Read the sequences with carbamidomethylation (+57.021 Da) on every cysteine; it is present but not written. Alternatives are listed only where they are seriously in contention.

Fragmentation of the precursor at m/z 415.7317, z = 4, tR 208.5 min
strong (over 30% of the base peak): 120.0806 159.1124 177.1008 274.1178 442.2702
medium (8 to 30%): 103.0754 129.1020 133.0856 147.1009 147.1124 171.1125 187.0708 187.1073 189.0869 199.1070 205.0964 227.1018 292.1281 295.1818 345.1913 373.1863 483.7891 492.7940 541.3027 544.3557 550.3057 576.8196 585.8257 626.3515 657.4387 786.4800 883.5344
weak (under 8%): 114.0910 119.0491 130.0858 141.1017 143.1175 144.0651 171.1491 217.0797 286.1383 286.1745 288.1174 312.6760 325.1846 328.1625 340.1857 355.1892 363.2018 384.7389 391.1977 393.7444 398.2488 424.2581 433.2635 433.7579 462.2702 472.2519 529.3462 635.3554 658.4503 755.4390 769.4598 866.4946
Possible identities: {"GFSVVADTPELQRIK": "secure, 99%"}
Chemical formula: C74H122N20O23
Theoretical neutral mass: 1658.8992 Da
Backbone bonds with an ion: 11 of 14
Protein: LIM and SH3 domain protein 1 (LASP1, Q14847)
Interpreted peaks: 442.2702 [y7^2+]; 120.0806 [imm(F)]; 177.1008 [a2]; 159.1124 [SV-CO internal]; 274.1178 [b3-H2O]; 657.4387 [y5]; 883.5344 [y7]; 373.1863 [b4-H2O]; 492.7940 [y8^2+]; 786.4800 [y6]; 541.3027 [y9-H2O^2+]; 205.0964 [b2]; 227.1018 [PE internal]; 187.1073 [SV internal]; 199.1070 [TP internal]; 544.3557 [y4]; 585.8257 [y10^2+]; 292.1281 [b3]; 550.3057 [y9^2+]; 483.7891 [y8-H2O^2+]; 576.8196 [y10-H2O^2+]; 626.3515 [y11-H2O^2+]; 129.1020 [y1-H2O]; 147.1124 [y1]; 189.0869 [DT-CO internal]; 295.1818 [y7^3+]; 187.0708 [AD internal]; 171.1125 [VA internal]; 130.0858 [y1-NH3]; 391.1977 [b4]; 363.2018 [a4]; 393.7444 [y6^2+]; 217.0797 [DT internal]; 433.7579 [y7-NH3^2+]; 143.1175 [VA-CO internal]; 384.7389 [y6-H2O^2+]; 286.1383 [VAD internal]; 635.3554 [y11^2+]; 340.1857 [PEL internal]; 472.2519 [b5-H2O]; 286.1745 [SVV internal]; 433.2635 [y7-H2O^2+]; 288.1174 [ADT internal]; 398.2488 [LQR internal]; 769.4598 [y6-NH3]

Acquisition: The sample originates from Homo sapiens. The sample: material: colorectal tissue, microdissected cells (FFPE); clinical group: normal mucosa. The proteins underwent trypsin digestion. Peptides were fragmented with HCD.